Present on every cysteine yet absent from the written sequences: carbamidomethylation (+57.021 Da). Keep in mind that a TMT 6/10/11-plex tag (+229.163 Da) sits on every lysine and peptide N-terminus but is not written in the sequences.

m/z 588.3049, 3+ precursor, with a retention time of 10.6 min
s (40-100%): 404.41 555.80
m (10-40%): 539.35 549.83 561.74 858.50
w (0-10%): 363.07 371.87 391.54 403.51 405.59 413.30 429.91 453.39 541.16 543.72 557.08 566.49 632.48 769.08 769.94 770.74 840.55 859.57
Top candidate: KHT[+79.9663]PEAGGSGQR
Assignment confidence: very likely
Molecular formula: C65[13C]8H122N21[15N]2O25P
Mass error: -0.0 ppm
Intensity explained: 77%
Cleavages seen: 2 of 11
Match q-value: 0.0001
Protein match: A-kinase anchor protein 5 (Akap5, D3YVF0)
Location: 60-71
Organism: Mus musculus
Order not fixed by the main ion series: K1-T3, P4-E5, A6-R12
Ions assigned:
m/z 555.80: precursor-H3PO4+++
m/z 404.41: b3-H3PO4++
m/z 858.50: y9
m/z 859.57: y9 isotope
m/z 632.48: y7

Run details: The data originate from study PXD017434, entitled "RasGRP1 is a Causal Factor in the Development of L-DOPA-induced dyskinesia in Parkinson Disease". The biological source of the sample is Mus musculus. The sample: material: striatum; treatment: L-DOPA; extract: phosphopeptide enrichment (Fe-NTA). Digested with trypsin. The instrument was Orbitrap Fusion, and the fragmentation method was CID. The fragment scans are low resolution (about ±0.5 m/z).